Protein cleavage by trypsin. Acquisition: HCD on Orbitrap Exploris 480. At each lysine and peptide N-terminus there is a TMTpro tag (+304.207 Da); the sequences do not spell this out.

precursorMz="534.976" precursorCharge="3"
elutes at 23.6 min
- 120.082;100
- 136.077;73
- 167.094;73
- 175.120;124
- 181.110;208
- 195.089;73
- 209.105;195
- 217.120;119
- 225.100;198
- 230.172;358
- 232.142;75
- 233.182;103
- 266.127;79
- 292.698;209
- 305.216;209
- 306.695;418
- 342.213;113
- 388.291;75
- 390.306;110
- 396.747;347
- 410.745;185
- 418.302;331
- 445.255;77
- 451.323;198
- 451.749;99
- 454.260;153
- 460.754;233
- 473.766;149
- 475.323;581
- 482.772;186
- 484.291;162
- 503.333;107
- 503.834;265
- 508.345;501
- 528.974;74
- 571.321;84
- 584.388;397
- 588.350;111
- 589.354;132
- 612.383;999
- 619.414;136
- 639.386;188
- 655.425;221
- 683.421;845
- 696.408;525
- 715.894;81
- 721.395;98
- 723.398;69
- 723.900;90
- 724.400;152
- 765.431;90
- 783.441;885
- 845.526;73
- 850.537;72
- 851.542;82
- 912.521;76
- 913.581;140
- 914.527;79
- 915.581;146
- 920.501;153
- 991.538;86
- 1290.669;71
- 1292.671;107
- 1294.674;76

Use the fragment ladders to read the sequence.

The precursor at m/z 534.976 with charge 3+ has a neutral mass of 1601.906 Da.

y-ion series, C-terminus onward, starting at 19.018 (water plus a proton):
y1 451.323: +432.305 = K(+304.21)
y2 508.345: +57.022 = G
y3 639.386: +131.041 = M
y4 696.408: +57.022 = G
y5 783.441: +87.033 = S
y6 920.501: +137.060 = H
y7 991.538: +71.037 = A
Between the last y ion and the whole peptide (MH+): 611.38 = an open gap

b ladder, starting at 1.007 for a proton, read from the N-terminus:
b1 418.302: +417.295 = L/I with the terminal +304.21
b2 475.323: +57.021 = G
b3 612.383: +137.060 = H
b4 683.421: +71.038 = A

Match: IGHAHSGMGK, calculated mass 1601.896 Da. Caveat: nothing in these steps tells L from I.

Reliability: 0.99
Matched peaks: 167.094 = internal GH-CO, 181.110 = internal HA-CO, 195.089 = internal GH, 209.105 = internal HA, 225.100 = internal HS, 266.127 = internal GHA, 305.216 = whole tag, 306.695 = b(3)++, 342.213 = b(4)++, 390.306 = a(1)+, 410.745 = b(5)++, 418.302 = b(1)+, 445.255 = b(6)-H2O++, 451.323 = y(1)+, 451.749 = y(6)-H2O++, 454.260 = b(6)++, 460.754 = y(6)++, 473.766 = b(7)-H2O++, 475.323 = b(2)+, 482.772 = b(7)++, 508.345 = y(2)+, 528.974 = precursor-H2O+++, 584.388 = a(3)+, 612.383 = b(3)+, 639.386 = y(3)+, 655.425 = a(4)+, 683.421 = b(4)+, 696.408 = y(4)+, 765.431 = y(5)-H2O+, 783.441 = y(5)+, 920.501 = y(6)+, 991.538 = y(7)+